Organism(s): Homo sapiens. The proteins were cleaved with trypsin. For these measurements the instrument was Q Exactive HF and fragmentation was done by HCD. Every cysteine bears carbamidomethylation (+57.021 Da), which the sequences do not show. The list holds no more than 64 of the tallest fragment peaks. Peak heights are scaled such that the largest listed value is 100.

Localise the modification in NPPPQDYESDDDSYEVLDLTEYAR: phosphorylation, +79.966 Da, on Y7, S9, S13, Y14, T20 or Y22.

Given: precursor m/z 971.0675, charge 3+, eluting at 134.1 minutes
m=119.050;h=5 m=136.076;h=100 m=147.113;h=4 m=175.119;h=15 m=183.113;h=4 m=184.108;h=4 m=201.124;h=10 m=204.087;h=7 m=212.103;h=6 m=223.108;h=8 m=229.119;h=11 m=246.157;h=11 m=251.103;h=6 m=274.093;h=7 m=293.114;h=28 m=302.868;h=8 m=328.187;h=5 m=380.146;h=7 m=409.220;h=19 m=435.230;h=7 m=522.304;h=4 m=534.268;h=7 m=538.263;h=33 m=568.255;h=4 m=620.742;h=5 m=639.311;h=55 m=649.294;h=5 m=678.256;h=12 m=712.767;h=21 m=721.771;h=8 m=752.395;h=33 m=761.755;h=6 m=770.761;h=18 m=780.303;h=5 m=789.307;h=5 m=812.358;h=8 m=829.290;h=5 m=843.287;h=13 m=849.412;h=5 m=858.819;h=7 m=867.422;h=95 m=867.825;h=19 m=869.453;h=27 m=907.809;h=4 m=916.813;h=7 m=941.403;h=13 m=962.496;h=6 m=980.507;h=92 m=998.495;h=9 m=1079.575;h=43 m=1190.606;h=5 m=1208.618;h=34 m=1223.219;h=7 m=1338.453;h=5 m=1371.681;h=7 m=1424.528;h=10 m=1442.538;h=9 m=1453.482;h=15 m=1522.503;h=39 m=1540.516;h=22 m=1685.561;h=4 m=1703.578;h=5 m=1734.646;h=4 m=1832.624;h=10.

S9 is the site: NPPPQDYES(+79.97)DDDSYEVLDLTEYAR. Agreement with b7 at 812.358 and b8 at 941.403 is found for S9 but not for Y7. Compatible with b11 at 1338.453 and b12 at 1453.482: S9. Not compatible: S13. It is S9, and not Y14, that fits y11 at 1371.681, b12 at 1453.482 and b13 at 1540.516.

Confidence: strong
Alternative assignments: PNPPQDYES(+79.97)DDDSYEVLDLTEYAR (very weak)
Annotated peaks, assuming the first: y1 (175.12); y2 (246.16); y3 (409.22); y4 (538.26); y5 (639.31); y6 (752.40); y7 (867.42); y8 (980.51); y9 (1079.58); y10 (1208.62); y11 (1371.68); b2 (212.10); b5 (534.27); b6 (649.29); b7 (812.36); b8 (941.40); b11 (1338.45); b12 (1453.48); b13 (1540.52); b14 (1703.58); b15 (1832.62); y7-18 (849.41); y8-18 (962.50); y10-18 (1190.61); b13-98 (1442.54); b13-18 (1522.50); b14-18 (1685.56); b15-98 (1734.65); a2 (184.11); int EV-28 (201.12); int SY-28 (223.11); int EV (229.12); int SY (251.10); int YE (293.11); int VLD (328.19); int SYE (380.15); imm(Y) (136.08)